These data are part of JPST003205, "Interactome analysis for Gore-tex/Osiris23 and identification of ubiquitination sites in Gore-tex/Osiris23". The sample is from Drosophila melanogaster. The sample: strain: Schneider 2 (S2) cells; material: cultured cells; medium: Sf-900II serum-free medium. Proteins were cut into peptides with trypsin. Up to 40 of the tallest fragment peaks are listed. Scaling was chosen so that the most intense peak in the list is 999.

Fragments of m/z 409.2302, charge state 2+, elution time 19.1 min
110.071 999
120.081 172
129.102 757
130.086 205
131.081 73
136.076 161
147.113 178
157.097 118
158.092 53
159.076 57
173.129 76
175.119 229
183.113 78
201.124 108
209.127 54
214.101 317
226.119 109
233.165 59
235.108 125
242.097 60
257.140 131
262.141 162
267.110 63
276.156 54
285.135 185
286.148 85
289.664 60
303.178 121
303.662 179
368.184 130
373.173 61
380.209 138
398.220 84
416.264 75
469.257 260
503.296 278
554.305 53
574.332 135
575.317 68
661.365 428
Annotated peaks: 175.119 = y1; 303.178 = y3; 416.264 = y4; 503.296 = y5; 574.332 = y6; 661.365 = y7; 157.097 = b2; 158.092 = y1-NH3; 286.148 = y3-NH3; 226.119 = b3-H2O; 129.102 = a2
Potential peptides:
1. GVSASIAGR 0.99
Modified residues: none | Molecular formula: C33H60N12O12 | Theoretical neutral mass: 816.4454 Da | Mass error: +0.6 ppm | Cleavages seen: 6 of 8 | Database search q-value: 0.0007 | Source protein: RE74585p (Dmel\CG9775, Q9VN39) | Location: 275-283 | Residues the ladder does not order: G1-V2, A7-G8